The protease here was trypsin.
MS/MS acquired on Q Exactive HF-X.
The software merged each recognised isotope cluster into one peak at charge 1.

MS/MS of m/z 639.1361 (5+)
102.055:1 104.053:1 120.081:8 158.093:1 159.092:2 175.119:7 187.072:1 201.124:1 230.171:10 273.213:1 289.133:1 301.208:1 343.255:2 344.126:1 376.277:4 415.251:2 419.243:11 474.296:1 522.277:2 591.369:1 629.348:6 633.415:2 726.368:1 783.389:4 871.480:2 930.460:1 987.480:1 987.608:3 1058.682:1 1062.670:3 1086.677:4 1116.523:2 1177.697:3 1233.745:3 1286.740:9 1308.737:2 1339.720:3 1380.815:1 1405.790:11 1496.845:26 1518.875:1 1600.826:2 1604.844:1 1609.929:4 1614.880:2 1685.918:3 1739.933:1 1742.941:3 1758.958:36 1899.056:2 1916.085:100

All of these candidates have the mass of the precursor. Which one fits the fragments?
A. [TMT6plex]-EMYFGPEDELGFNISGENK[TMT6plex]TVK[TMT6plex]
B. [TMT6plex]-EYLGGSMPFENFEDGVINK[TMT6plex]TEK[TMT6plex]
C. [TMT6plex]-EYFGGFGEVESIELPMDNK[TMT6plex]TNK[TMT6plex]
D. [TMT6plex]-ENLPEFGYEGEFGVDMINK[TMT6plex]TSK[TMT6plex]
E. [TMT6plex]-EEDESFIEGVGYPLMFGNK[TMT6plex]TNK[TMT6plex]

C = [TMT6plex]-EYFGGFGEVESIELPMDNK[TMT6plex]TNK[TMT6plex]. Matches (b and y ions) = 2 for A, 2 for B, 13 for C, 1 for D and 3 for E.

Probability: 0.99
Ion assignments: 102.055: imm(E), 104.053: imm(M), 120.081: imm(F), 230.171: tag ion, 376.277: y1+, 522.277: b2+, 591.369: y3+, 726.368: b4+, 783.389: b5+, 930.460: b6+, 987.480: b7+, 1062.670: y5+, 1116.523: b8+, 1177.697: y6+, 1308.737: y7+, 1405.790: y8+, 1518.875: y9+